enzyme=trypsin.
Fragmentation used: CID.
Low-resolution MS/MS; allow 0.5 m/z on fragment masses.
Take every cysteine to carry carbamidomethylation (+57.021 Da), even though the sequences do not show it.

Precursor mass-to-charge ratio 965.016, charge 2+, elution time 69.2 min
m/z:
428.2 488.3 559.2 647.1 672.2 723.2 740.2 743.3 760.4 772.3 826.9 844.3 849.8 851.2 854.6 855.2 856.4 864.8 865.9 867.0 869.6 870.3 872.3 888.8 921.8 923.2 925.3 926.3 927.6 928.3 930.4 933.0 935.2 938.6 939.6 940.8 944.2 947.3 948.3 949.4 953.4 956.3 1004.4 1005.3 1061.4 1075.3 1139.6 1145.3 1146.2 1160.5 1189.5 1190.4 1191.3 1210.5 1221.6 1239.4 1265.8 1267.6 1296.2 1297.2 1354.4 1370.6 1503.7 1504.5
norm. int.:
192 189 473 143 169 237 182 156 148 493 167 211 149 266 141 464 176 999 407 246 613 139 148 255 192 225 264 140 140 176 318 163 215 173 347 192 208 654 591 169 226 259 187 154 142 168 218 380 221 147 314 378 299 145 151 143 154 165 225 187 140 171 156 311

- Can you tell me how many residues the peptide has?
  18 residues long.

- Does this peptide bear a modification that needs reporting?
  Modifications to report: none.

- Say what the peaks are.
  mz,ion
488.3,y4
559.2,y5 +A
672.2,y6 +I
743.3,y7 +A
844.3,y8 +T
1004.4,y9 +C
1075.3,y10 +A
1189.5,y11 +N
1503.7,y14 +SNI
740.2,b7
854.6,b8 +N
925.3,b9 +A
1370.6,b13
723.2,b7-NH3
926.3,b9 isotope

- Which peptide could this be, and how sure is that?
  {"AQLISNINACTAIADVVR": "99%"}

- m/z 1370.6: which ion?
  m/z 1370.6: b13, the first 13 residues (AQLISNINACTAI), charge 1+.

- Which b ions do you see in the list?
  b7, b8, b9 and b13.